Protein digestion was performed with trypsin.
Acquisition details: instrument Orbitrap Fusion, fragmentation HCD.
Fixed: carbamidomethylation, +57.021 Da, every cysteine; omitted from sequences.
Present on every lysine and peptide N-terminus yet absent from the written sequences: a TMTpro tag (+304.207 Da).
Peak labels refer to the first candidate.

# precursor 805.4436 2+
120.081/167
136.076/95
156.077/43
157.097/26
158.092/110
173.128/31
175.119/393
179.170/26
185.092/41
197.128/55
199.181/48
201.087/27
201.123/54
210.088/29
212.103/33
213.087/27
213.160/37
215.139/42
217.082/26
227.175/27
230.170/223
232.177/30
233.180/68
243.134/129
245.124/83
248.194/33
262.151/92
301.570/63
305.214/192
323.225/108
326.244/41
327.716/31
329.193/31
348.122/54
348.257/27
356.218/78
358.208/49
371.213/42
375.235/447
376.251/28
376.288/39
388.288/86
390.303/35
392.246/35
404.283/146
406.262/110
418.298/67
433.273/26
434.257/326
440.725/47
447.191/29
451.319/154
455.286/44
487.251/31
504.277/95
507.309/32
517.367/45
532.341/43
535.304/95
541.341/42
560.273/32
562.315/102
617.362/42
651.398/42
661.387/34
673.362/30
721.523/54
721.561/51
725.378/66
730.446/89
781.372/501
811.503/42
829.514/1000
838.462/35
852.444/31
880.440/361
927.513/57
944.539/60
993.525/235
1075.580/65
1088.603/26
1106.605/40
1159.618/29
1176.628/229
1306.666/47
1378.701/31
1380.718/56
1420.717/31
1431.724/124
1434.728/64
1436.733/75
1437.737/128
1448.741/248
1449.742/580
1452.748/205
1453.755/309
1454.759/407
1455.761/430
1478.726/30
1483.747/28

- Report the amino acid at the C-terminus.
  R, that is, arginine.

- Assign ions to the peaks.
  175.119: y1, 262.151: y2, 375.235: y3, 504.277: y4, 617.362: y5, 730.446: y6, 829.514: y7, 944.539: y8, 1075.580: y9, 1176.628: y10, 434.257: b1, 535.304: b2, 781.372: b4, 880.440: b5, 993.525: b6, 1106.605: b7, 158.092: y1-NH3, 245.124: y2-NH3, 358.208: y3-NH3, 487.251: y4-NH3, 811.503: y7-H2O, 927.513: y8-NH3, 1088.603: b7-H2O, 406.262: a1, 507.309: a2, 852.444: a5, 173.128: int(IS-CO), 199.181: int(LL-CO), 201.123: int(IS), 213.160: int(VL), 215.139: int(LE-CO), 227.175: int(LL), 243.134: int(LE), 326.244: int(VLL), 348.122: int(TMD), 356.218: int(LLE), 447.191: int(TMDV), 455.286: int(VLLE), 305.214: cleaved tag

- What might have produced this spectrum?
  ETMDVLLEISR 99%

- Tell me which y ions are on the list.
  y1, y2, y3, y4, y5, y6, y7, y8, y9 and y10.